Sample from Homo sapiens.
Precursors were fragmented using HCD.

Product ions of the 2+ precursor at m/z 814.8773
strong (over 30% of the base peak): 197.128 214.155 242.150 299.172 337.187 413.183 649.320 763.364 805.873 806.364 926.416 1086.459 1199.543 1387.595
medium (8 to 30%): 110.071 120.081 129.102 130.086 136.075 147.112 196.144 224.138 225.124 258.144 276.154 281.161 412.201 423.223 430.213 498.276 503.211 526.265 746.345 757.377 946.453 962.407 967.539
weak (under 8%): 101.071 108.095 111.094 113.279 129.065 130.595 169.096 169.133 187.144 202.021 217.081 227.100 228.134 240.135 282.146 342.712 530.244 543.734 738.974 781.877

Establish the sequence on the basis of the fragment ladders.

Precursor record: m/z 814.8773 | charge 2+ | neutral mass 1627.740 Da.

y ions in order from the C-terminus, measured from water plus a proton (19.018):
y1 147.112: +128.094 = K
y2 276.154: +129.042 = E
y3 423.223: +147.069 = F
y5 649.320: +226.097 = a gap, perhaps E + P
y6 763.364: +114.044 = N
y7 926.416: +163.052 = Y
y8 1086.459: +160.043 = C(+57.02)
y9 1199.543: +113.084 = L/I
y11 1387.595: +188.052 = a gap, perhaps G + M
From the end of the y ladder to the whole peptide (MH+): 241.15 = a gap, perhaps L/I + Q

b ladder, read from the N-terminal end, beginning with a proton (1.007):
b2 242.150: +241.143 = a gap, perhaps L/I + Q
b3 299.172: +57.022 = G
b4 430.213: +131.041 = M

These steps get as far as <gap 241.143>GMLC[Carbamidomethyl]YN<gap 226.097>FEK, leaving the gaps open. Each L may be isoleucine.

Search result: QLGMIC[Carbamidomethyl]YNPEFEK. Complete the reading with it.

241.143 = QL (calculated 241.143)
226.097 = PE (calculated 226.095)
Peptide mass: 1627.737 Da (calculated).

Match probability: 0.99
Peak identities: 101.071 a1, 120.081 F immonium, 129.102 y1-H2O, 130.086 y1-NH3, 136.075 Y immonium, 147.112 y1, 214.155 a2, 224.138 b2-H2O, 225.124 b2-NH3, 242.150 b2, 258.144 y2-H2O, 276.154 y2, 281.161 b3-H2O, 282.146 b3-NH3, 299.172 b3, 412.201 b4-H2O, 413.183 b4-NH3, 423.223 y3, 430.213 b4, 503.211 int. PEFE, 526.265 b5-NH3, 543.734 y8++, 649.320 y5, 746.345 y6-NH3, 763.364 y6, 805.873 prec-H2O++, 806.364 prec-NH3++, 926.416 y7, 1086.459 y8, 1199.543 y9, 1387.595 y11